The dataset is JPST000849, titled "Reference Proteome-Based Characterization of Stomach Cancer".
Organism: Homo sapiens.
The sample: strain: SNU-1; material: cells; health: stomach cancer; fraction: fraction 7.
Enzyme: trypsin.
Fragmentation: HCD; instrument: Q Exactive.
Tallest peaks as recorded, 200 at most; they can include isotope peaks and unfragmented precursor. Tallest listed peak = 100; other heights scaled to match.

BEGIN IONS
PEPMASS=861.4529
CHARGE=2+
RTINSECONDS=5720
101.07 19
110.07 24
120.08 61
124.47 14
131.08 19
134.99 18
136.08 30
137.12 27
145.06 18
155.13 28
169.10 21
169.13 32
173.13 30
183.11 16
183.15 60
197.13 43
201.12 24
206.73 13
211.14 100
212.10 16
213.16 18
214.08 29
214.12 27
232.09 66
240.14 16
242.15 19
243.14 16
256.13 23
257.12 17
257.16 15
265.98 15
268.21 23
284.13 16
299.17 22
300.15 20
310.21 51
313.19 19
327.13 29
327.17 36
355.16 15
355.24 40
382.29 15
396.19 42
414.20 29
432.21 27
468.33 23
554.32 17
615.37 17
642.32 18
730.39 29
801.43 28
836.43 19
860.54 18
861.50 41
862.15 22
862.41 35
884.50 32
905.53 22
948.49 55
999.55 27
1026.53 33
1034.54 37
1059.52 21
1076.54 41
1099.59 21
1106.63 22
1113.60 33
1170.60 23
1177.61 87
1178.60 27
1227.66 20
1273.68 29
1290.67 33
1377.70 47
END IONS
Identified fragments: y1 = 155.13; y2 = 268.21; y3 = 355.24; y4 = 468.33; y5 = 615.37; y6 = 730.39; y7 = 801.43; y8 = 948.49; y9 = 1076.54; y10 = 1177.61; y11 = 1290.67; y12 = 1377.70; b2 = 145.06; b3 = 232.09; b5 = 432.21; y1-H2O = 137.12; y8-CH4SO = 884.50; y9-NH3 = 1059.52; y10-CH4SO = 1113.60; y11-NH3 = 1273.68; b3-H2O = 214.08; b4-H2O = 327.17; b5-H2O = 414.20; imm(Q) = 101.07; imm(F) = 120.08
Ranked matches:
- SGSLSLTQFADM[+15.9949]ISLK[+8.0142] (90%)
Molecular formula: C68[13C]6H124N16[15N]2O26S; Calculated mass: 1720.8797 Da; Error: +6.7 ppm; Backbone bonds with an ion: 14 of 15; Source protein: Desmoplakin (DSP, P15924); Location: 2549-2564; Residues whose order the peaks leave open: S1-G2